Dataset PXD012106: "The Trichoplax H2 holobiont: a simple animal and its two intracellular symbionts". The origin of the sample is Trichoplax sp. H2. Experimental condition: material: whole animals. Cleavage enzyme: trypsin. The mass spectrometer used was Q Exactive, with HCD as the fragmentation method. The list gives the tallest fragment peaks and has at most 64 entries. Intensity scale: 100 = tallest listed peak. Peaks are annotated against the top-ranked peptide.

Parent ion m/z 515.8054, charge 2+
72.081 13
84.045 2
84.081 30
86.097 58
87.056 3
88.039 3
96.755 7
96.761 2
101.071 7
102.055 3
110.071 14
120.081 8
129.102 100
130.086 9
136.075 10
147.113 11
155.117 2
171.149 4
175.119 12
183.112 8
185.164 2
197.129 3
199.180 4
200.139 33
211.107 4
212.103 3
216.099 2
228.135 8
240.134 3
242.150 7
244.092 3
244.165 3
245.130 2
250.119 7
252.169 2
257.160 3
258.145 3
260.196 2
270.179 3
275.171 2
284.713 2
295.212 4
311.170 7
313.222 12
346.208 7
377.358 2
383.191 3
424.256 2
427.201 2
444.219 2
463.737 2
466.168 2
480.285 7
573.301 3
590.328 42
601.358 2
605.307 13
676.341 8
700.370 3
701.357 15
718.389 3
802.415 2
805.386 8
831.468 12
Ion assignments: {"84.045": "Q-NH3 immonium", "84.081": "K-NH3 immonium", "86.097": "L/I immonium", "101.071": "Q immonium", "120.081": "F immonium", "129.102": "y1-H2O", "130.086": "y1-NH3", "147.113": "y1", "183.112": "b2-NH3", "200.139": "b2", "242.150": "internal-IQ", "245.130": "internal-PF", "257.160": "y2-H2O", "258.145": "y2-NH3", "275.171": "y2", "295.212": "b3-H2O", "313.222": "b3", "346.208": "y3", "424.256": "b4-NH3", "480.285": "y8++", "573.301": "y5-NH3", "590.328": "y5", "701.357": "y6-NH3", "718.389": "y6", "831.468": "y7"}
Best hit: AKIQPFAQK
Conf.: confident, 99%
Also possible: none
Mods: none | Calculated mass: 1029.5971 Da | Matched intensity: 69% | Bonds covered: 7 of 8 | Protein match: Lysosome-associated membrane glycoprotein 5 (TRIADDRAFT_63491, B3RKY6) | Residues: 235-243 | Neutral mass: 1029.596 Da | Residues whose order the peaks leave open: P5-F6